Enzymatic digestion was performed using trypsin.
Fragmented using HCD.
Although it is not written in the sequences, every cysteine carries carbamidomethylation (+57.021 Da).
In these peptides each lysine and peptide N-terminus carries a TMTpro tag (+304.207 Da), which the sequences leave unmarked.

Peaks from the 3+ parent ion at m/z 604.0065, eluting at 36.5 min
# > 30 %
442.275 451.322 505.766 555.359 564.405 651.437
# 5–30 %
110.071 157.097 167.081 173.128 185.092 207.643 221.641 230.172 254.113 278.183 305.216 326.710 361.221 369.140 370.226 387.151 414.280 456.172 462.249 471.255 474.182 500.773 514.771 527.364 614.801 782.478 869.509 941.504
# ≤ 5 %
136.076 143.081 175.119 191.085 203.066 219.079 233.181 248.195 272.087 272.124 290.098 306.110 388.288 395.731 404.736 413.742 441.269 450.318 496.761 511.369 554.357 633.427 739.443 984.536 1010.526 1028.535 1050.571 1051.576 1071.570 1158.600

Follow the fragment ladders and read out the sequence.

Charge 3+ and m/z 604.0065 put the neutral mass of the precursor at 1808.998 Da.

y-ion ladder, read starting at the C-terminus, from H2O plus a proton (19.018):
y1 451.322: +432.304 = K(+304.21)
y2 564.405: +113.083 = L/I
y3 651.437: +87.032 = S
y4 782.478: +131.041 = M
y5 869.509: +87.031 = S
y6 984.536: +115.027 = D
y7 1071.570: +87.034 = S
y8 1158.600: +87.030 = S
Spacing between the final y ion and MH+: 651.40 = a gap of unknown composition

The b-ion series, read from the N-terminus, with a start of 1.007 (one proton):
b1 442.275: +441.268 = H with the terminal +304.21
b2 555.359: +113.084 = L/I
b4 739.443: +184.084 = perhaps P + S (order unknown)
b6 941.504: +202.061 = perhaps A + M, or D + S (order unknown)
b7 1028.535: +87.031 = S

From b 555.359, y 1158.600 and the neutral mass: 97.05 = P

HLPSSDSMSLK matches; calculated mass 1808.995 Da. The masses do not tell L from I, so that choice is not read from the ladders.

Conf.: 99%
Marked peaks: {"imm. H": 110.071, "internal PS-CO": 157.097, "internal PS-H2O": 167.081, "internal PS": 185.092, "internal SM-CO": 191.085, "internal SD": 203.066, "internal SM": 219.079, "b1++": 221.641, "internal PSS-H2O": 254.113, "internal SSD-H2O": 272.087, "internal PSS": 272.124, "b2++": 278.183, "internal SSD": 290.098, "cleaved tag": 305.216, "internal SMS": 306.110, "b3++": 326.710, "b4-H2O++": 361.221, "b4++": 370.226, "internal PSSD": 387.151, "b5-H2O++": 404.736, "b5++": 413.742, "a1": 414.280, "b1": 442.275, "y1": 451.322, "b6-H2O++": 462.249, "b6++": 471.255, "internal PSSDS": 474.182, "b7-H2O++": 505.766, "b7++": 514.771, "a2": 527.364, "b2": 555.359, "y2": 564.405, "b9-H2O++": 614.801, "y3-H2O": 633.427, "y3": 651.437, "b4": 739.443, "y4": 782.478, "y5": 869.509, "b6": 941.504, "y6": 984.536, "b7-H2O": 1010.526, "b7": 1028.535, "y7": 1071.570, "y8": 1158.600}